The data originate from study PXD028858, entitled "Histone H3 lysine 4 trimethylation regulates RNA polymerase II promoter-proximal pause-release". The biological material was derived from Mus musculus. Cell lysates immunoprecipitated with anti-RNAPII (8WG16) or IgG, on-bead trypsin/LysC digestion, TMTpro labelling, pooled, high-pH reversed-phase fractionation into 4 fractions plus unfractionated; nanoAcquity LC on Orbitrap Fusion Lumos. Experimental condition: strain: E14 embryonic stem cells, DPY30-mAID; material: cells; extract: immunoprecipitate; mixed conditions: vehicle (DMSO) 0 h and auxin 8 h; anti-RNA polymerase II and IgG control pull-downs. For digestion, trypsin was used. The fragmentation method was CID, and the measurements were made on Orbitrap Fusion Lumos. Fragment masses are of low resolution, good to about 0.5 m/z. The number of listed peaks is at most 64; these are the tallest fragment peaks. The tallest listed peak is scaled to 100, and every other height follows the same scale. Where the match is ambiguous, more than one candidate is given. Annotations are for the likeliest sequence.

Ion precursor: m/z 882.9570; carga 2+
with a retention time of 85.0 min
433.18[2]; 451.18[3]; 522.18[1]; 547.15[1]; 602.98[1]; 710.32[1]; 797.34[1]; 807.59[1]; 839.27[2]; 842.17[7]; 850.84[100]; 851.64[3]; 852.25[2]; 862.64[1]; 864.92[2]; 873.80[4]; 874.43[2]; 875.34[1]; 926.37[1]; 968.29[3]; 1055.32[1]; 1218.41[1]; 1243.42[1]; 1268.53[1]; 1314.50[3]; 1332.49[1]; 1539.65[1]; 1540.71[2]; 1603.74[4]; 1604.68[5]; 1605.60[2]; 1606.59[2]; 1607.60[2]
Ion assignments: 451.18 -> y1 +K[TMTpro], 522.18 -> y2 +A, 547.15 -> b2 +[TMTpro]-QN, 839.27 -> b4 +YE, 968.29 -> b5 +E, 1243.42 -> b7 +M[Oxidation]Q, 873.80 -> p-H2O++
Sequences that fit:
* [TMTpro]-QNYEEM[Oxidation]QAK[TMTpro] | probable
Mods: a TMTpro tag on the N-terminus, oxidation on M6 and a TMTpro tag on K9; Formula: C63[13C]14H123N15[15N]4O25S; Monoisotopic mass: 1763.9009 Da; Explained intensity: 10%; From protein: DNA-directed RNA polymerase II subunit GRINL1A (Polr2m, Q6P6I6); Location: 316-324; Residues the ladder does not order: Q1-N2, Y3-E4, M6-Q7